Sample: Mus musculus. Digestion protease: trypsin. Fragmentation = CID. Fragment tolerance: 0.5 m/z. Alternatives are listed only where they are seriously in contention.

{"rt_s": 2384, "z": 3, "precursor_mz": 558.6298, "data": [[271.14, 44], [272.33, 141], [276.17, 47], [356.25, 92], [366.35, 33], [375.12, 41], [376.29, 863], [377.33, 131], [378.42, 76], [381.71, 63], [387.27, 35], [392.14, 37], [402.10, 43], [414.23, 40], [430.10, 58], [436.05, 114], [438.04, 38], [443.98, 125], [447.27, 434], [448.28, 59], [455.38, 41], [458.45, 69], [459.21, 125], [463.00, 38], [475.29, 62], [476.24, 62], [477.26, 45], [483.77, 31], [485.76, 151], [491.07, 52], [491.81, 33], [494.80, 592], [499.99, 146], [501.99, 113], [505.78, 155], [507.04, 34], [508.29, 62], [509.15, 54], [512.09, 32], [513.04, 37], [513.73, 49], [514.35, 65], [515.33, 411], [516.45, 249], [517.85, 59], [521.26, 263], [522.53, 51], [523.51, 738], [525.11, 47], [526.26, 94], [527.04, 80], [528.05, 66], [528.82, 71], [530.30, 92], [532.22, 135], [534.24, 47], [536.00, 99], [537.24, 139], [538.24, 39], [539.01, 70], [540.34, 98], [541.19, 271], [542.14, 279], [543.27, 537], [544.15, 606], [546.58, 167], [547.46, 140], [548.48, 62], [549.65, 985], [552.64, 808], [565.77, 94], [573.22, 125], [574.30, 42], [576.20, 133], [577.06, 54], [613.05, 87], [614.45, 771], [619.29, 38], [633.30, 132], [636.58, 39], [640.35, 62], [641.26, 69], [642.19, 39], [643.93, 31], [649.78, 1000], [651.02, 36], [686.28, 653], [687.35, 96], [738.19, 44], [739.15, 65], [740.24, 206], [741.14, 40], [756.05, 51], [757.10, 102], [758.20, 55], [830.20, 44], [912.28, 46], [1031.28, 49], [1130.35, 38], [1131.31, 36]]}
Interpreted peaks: y1 +K[TMT6plex] (376.29), y2 +A (447.27), y3 +E (576.20), y4 +G (633.30), y7++ +PEE (494.80), y8++ +A (530.30), y9++ +A (565.77), b4 (544.15), b6 +AA (686.28), b8 +PE (912.28), b10++ +EG (549.65), b11++ +E (614.45), b12++ +A (649.78), y7-H2O++ (485.76), b4-H2O (526.26), a3 (459.21), b9++ or y8-H2O++ (521.26), precursor-H2O+++ (552.64), y1 M+1 (377.33), y2 M+1 (448.28), y3 M+1 (577.06)
Hits:
* [TMT6plex]-AADGAAPEEGEAK[TMT6plex] (confidence 99%)
Chemical formula: C65[13C]8H118N16[15N]2O26; Mass error: +0.1 ppm; Share of listed intensity explained: 52%; Backbone bonds with an ion: 8 of 12; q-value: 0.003; Source protein: Brain acid soluble protein 1 (Basp1, Q91XV3); Neutral mass: 1672.868 Da; Stretches of unproven order: A1-G4, P7-E8